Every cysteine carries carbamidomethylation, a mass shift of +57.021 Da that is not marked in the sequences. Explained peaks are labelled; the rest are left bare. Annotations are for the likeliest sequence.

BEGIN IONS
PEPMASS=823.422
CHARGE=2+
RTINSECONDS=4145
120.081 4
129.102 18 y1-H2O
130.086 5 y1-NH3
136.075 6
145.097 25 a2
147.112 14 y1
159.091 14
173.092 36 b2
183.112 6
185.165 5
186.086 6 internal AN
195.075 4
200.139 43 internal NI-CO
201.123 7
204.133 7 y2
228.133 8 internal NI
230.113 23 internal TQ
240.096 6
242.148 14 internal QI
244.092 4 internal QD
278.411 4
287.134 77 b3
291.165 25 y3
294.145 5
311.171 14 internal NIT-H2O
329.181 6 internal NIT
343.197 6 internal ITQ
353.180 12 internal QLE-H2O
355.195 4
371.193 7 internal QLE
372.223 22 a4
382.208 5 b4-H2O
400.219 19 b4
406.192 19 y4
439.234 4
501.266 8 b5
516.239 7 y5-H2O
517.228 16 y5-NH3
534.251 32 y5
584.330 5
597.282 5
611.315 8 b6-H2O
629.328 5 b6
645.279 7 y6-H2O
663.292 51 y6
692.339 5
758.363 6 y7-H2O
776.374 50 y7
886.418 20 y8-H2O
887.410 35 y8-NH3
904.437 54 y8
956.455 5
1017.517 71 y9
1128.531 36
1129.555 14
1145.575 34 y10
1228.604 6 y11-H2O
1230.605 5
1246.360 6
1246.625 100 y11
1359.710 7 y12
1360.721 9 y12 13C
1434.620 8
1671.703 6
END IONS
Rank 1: TANITQIQLEQDSGK
Estimated probability: 99%
Elemental formula: C68H116N20O27
Share of listed intensity explained: 85%
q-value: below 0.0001
Precursor neutral mass: 1644.829 Da

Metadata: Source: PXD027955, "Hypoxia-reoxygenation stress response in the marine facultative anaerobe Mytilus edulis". The sample comes from Mytilus edulis. Recorded for this sample: material: digestive gland mitochondria; extract: phosphoprotein enrichment; treatment: hypoxia-reoxygenation (10 min anoxia, 15 min reoxygenation). Proteins were cut into peptides with trypsin. Data acquired on Q Exactive.